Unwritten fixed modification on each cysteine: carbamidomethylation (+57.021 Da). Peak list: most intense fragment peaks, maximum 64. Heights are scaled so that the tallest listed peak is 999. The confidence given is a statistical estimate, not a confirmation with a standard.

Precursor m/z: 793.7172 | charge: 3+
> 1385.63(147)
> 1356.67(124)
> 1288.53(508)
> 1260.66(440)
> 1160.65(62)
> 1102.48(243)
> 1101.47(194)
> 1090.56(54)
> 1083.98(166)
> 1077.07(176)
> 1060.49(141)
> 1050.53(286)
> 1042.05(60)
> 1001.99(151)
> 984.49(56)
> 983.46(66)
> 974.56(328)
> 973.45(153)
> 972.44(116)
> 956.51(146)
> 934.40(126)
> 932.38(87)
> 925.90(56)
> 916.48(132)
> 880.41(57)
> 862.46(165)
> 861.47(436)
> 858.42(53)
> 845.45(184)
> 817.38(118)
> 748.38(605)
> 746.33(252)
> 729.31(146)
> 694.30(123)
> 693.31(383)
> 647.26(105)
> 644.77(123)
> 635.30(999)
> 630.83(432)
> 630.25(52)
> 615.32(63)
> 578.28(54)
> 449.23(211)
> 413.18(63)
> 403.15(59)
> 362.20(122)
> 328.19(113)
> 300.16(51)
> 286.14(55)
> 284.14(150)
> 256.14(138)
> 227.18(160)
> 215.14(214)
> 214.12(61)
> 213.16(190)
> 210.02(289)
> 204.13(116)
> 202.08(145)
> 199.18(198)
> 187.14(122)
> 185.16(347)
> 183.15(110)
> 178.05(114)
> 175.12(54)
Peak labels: 204.13 (y2), 362.20 (y4), 449.23 (y5), 578.28 (y6), 635.30 (y7), 748.38 (y8), 861.47 (y9), 974.56 (y10), 1160.65 (y12), 647.26 (b5), 746.33 (b6), 817.38 (b7), 630.25 (b5-17), 729.31 (b6-17), 1288.53 (b12-18), 286.14 (int(VAD)), 300.16 (int(LGE)), 403.15 (int(ADTD))
Top candidate: QMMQQVADTDASVLILGESGTGK
Match probability: 90%
Modified residues: none; Monoisotopic mass: 2378.1458 Da; Protein's organism: Pseudomonas aeruginosa; Precursor neutral mass: 2378.130 Da

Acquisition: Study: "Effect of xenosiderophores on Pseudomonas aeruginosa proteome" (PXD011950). Sample species: Pseudomonas aeruginosa PAO1. Sample details: strain: PAO1; material: cell lysate; medium: iron-starvation medium. Peptides were generated by digestion with trypsin. Recorded on Q Exactive.